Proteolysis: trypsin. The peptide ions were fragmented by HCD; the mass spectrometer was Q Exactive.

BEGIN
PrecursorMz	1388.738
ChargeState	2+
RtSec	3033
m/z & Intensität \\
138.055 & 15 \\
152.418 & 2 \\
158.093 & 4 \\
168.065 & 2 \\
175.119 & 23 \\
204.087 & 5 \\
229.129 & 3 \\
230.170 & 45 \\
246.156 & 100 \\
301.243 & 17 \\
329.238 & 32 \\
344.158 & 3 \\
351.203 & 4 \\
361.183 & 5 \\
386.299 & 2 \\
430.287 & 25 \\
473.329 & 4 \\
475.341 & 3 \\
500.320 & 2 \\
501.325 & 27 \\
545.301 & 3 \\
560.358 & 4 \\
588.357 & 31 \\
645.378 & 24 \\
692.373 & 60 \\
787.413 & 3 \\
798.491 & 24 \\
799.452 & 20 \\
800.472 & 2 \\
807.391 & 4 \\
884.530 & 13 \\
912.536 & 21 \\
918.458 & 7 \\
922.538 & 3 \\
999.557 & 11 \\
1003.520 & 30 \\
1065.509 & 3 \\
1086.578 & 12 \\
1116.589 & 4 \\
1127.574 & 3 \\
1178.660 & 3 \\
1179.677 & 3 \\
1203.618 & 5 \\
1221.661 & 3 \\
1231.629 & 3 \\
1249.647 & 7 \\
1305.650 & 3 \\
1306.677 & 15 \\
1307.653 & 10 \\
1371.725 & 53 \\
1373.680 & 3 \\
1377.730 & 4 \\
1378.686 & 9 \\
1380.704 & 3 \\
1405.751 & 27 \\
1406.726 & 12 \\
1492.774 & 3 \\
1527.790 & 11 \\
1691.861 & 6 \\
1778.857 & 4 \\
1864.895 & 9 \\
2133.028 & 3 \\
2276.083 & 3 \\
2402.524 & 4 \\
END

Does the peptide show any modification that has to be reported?
Yes, this peptide has a TMT 6/10/11-plex tag on the N-terminus.

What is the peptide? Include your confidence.
[TMT6plex]-VTASGPGLSSYGVPASLPVDFAIDAR, probability 0.99

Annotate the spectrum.
mz,ion
246.156,y2
692.373,y6
1371.725,y13
230.170,cleaved tag
329.238,b1
588.357,b4
1003.520,y9
501.325,b3
1405.751,b13
430.287,b2
645.378,b5
175.119,y1
912.536,b8
799.452,b7
301.243,a1
1306.677,b12
999.557,b9
1249.647,b11
361.183,y3
560.358,a4
1116.589,y10
473.329,a3
807.391,y7
158.093,y1-NH3
229.129,y2-NH3
1221.661,a11
344.158,y3-NH3
545.301,y5